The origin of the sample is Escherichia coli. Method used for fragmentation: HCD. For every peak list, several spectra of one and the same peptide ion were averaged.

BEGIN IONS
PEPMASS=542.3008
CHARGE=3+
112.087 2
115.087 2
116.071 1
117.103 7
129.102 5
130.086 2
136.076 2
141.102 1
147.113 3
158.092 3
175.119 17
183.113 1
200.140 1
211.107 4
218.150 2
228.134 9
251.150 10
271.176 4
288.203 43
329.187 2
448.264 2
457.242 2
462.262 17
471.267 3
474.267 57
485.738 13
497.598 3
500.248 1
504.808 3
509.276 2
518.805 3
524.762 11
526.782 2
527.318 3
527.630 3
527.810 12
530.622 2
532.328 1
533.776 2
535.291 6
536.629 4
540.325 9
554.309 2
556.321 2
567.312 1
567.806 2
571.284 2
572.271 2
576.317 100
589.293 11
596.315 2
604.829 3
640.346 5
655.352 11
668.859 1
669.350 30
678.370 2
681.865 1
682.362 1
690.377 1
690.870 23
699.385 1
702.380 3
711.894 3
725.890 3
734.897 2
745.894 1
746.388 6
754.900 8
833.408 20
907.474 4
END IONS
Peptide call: VQTARPNRIN(+0.98)GEIR 99%
PTMs: deamidation on N10 | Chemical formula: C67H117N25O22 | Bonds covered: 9 of 13 | Source protein: Translation initiation factor IF-3 (infC, P0A707) | Position in protein: 7-20 | Order not fixed by the main ion series: T3-R5, P6-R8
Peak identities:
b10^2	576.317
y4	474.267
y2	288.203
b12^2	669.350
y12-NH3^2	690.870
y1	175.119
b8^2	462.262
y5	589.293
b2	228.134
y13-NH3^2	754.900
y9^2	535.291
y11-NH3^2	640.346
p-NH3^3	536.629
b2-NH3	211.107
y2-NH3	271.176
b9^2	518.805
y1-NH3	158.092
y6	702.380
b11^2	604.829
b13^2	725.890
y13^3	509.276
b10-NH3^2	567.806
b11-NH3^2	596.315
b5	556.321
Imm-R-NH3	112.087
y4-NH3	457.242
y5-H2O	571.284
y9-NH3^2	526.782
y5-NH3	572.271
y12-H2O^2	690.377
y12^2	699.385
a2	200.140
b10-H2O^2	567.312